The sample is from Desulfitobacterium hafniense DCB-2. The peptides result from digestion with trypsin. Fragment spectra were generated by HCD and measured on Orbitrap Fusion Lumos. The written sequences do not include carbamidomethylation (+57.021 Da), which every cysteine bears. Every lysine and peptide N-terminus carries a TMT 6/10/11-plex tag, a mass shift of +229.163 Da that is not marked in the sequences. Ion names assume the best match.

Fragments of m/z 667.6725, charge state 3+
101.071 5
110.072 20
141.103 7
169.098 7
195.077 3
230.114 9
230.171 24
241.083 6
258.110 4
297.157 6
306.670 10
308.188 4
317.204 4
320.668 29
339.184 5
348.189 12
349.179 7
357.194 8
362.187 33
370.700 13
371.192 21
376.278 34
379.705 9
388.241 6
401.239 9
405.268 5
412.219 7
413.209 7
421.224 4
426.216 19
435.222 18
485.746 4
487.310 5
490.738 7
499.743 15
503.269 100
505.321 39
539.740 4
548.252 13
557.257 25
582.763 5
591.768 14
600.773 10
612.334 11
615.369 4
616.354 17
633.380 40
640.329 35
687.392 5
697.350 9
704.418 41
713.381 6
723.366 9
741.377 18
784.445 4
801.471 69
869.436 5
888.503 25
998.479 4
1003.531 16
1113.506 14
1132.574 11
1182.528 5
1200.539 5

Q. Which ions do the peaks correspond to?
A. b3 at 503.269, y5 at 801.471, y4 at 704.418, y3 at 633.380, y2 at 505.321, b4 at 640.329, y1 at 376.278, b5-H2O(2+) at 362.187, b4(2+) at 320.668, b8(2+) at 557.257, y6 at 888.503, whole tag at 230.171, b5(2+) at 371.192, H immonium at 110.072, b6-H2O(2+) at 426.216, b6(2+) at 435.222, b5 at 741.377, y3-NH3 at 616.354, y7 at 1003.531, b7(2+) at 499.743, b8 at 1113.506, b9-H2O(2+) at 591.768, b8-H2O(2+) at 548.252, a4 at 612.334, y8 at 1132.574, b9(2+) at 600.773, TQ internal at 230.114, b5-H2O at 723.366, y5(2+) at 401.239, PA internal at 169.098, PA-CO internal at 141.103, b7-H2O(2+) at 490.738, a5 at 713.381, PAQ internal at 297.157, b2 at 388.241, b9 at 1200.539, b9-H2O at 1182.528, y4-NH3 at 687.392, b6 at 869.436, y2-H2O at 487.310, Q immonium at 101.071, b1 at 317.204, b7 at 998.479, y3-H2O(2+) at 308.188, y5-NH3 at 784.445, QE internal at 258.110, y3-H2O at 615.369

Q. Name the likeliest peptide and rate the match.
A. SADHTQEDSPAQEK, 0.99

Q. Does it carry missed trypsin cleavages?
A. The peptide contains none.

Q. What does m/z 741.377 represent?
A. m/z 741.377 is assigned as b5, that is, the first 5 residues (SADHT), charge 1+.

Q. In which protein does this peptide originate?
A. RNA polymerase, sigma 54 subunit, RpoN (Dhaf_4719, B8FXW3), residues 59 to 72.